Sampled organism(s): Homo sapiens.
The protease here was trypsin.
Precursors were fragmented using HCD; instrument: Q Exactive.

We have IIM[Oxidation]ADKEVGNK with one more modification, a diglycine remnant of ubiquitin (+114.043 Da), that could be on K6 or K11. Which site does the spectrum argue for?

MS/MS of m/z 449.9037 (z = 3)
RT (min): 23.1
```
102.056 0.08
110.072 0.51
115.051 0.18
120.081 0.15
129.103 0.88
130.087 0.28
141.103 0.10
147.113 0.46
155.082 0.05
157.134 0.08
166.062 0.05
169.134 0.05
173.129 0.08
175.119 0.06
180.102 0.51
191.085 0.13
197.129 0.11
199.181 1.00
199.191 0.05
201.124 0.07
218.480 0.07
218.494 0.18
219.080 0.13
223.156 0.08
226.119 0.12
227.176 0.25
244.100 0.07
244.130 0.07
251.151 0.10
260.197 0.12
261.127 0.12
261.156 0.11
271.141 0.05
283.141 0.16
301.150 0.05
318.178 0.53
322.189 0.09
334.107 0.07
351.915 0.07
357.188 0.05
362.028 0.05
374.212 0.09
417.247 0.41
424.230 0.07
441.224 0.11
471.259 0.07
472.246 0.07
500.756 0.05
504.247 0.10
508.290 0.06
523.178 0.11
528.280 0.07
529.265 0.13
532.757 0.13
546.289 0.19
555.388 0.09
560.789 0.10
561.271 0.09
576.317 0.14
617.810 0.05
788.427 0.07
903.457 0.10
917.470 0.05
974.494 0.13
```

With the modification at K6, the peptide reads IIM[Oxidation]ADK[GG]EVGNK. There is a fit between y1 at 147.113, y3 at 318.178 and y4 at 417.247 and K6, and none between y1 at 147.113, y3 at 318.178 and y4 at 417.247 and K11.

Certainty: 99%
Ion assignments: 102.056: imm. E; 129.103: y1-18; 130.087: y1-17; 147.113: y1; 191.085: internal M[Oxidation]A-28; 199.181: a2; 219.080: internal M[Oxidation]A; 227.176: b2; 244.130: y2-17; 261.127: internal IM[Oxidation]; 261.156: y2; 271.141: internal VGN; 301.150: y3-17; 318.178: y3; 334.107: internal M[Oxidation]AD; 374.212: b3; 417.247: y4; 471.259: internal K[GG]EV; 528.280: y5-18; 529.265: y5-17; 546.289: y5; 561.271: y9(2+); 617.810: y10(2+); 788.427: y6; 903.457: y7; 974.494: y8